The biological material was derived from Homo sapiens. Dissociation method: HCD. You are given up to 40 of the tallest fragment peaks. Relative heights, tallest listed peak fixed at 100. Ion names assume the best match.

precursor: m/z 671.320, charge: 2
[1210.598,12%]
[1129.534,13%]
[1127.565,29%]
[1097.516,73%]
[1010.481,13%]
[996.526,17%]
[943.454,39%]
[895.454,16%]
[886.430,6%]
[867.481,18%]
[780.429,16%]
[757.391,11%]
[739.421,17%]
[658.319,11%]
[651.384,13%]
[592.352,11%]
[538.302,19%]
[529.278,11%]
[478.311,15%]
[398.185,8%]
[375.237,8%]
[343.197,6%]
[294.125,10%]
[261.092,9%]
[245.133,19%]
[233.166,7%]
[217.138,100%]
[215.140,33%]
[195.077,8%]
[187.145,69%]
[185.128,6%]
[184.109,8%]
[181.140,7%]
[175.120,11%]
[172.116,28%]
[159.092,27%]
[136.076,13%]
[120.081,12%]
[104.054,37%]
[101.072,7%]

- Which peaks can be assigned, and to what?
  217.138: a2, 1097.516: y9, 104.054: M immonium, 538.302: y4, 245.133: b2, 895.454: y7, 780.429: y6, 1010.481: y8, 136.076: Y immonium, 651.384: y5, 1210.598: y10, 175.120: y1, 375.237: y3

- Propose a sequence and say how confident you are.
  - MLSDDEIYSLR | 90%

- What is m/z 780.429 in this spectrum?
  You are looking at y6 at m/z 780.429, which corresponds to the last 6 residues (EIYSLR), charge 1+.

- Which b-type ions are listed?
  b2.

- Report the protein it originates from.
  Kinetochore-associated protein 1 (KNTC1, P50748), residues 888 to 898.